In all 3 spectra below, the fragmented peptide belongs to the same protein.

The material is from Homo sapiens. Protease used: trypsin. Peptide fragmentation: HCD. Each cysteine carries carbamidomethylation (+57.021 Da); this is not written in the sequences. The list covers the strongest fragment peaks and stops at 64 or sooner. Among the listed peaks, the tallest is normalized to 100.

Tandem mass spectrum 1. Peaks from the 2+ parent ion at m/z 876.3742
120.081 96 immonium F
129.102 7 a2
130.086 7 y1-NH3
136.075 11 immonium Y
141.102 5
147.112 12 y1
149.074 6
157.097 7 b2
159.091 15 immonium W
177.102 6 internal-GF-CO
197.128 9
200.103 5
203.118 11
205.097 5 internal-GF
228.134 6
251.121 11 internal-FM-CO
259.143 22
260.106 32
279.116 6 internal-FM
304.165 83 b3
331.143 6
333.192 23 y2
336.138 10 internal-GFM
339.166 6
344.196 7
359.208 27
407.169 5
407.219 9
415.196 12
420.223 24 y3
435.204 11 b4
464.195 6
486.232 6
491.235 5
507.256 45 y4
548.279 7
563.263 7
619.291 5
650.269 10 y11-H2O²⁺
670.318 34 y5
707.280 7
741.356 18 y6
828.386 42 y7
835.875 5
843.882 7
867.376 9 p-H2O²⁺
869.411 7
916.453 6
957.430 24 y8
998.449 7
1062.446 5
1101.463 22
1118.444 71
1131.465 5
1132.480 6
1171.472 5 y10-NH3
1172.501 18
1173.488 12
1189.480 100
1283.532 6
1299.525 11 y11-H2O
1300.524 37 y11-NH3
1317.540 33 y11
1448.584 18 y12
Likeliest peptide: VGFMQ(deam)ACESAYSSWK - 99%

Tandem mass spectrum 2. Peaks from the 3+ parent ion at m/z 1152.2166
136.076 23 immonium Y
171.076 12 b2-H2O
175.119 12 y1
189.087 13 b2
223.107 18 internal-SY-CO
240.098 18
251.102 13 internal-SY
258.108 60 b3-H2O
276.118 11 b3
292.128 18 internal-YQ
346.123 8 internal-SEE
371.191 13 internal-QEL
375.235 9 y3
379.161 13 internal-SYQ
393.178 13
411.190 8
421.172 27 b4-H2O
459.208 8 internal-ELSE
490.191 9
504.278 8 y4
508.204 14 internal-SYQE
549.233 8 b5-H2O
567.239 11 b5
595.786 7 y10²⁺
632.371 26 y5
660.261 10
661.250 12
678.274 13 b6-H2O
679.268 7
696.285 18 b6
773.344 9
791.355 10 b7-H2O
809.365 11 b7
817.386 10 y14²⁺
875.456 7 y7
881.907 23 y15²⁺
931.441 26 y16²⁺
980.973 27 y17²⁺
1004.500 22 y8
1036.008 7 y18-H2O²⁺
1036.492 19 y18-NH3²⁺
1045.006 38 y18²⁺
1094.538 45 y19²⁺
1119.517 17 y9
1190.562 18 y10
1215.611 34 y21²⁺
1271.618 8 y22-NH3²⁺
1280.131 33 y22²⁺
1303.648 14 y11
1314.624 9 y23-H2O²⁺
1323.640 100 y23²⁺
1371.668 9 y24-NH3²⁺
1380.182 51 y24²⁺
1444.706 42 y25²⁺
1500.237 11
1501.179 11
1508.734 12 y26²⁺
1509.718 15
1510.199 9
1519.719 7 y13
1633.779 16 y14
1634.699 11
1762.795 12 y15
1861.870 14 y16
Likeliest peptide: STSYQELSEELVQVVENSELADEQDKETVR - 99%

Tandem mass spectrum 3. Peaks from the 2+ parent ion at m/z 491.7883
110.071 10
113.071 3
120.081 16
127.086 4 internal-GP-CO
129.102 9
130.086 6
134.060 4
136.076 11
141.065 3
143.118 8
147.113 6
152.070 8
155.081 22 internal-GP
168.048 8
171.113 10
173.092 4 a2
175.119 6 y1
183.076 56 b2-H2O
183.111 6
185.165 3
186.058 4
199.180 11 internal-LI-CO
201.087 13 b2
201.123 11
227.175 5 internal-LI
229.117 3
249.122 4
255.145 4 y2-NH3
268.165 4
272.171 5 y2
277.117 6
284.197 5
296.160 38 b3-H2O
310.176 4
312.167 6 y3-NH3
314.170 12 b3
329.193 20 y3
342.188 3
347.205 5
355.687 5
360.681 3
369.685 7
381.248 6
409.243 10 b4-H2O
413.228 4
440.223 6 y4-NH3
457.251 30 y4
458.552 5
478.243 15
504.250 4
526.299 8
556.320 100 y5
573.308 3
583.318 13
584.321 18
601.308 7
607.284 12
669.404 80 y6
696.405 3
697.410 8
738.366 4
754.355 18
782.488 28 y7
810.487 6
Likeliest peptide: (ac)-SALIVQGPR - 99%

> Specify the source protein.
Proton-activated chloride channel (PACC1, Q9H813).

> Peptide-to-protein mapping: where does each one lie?
STSYQELSEELVQVVENSELADEQDKETVR (7-36), SALIVQGPR (167-175), VGFMQACESAYSSWK (217-231).

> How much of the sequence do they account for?
They account for 54 of the protein's 350 residues (15%).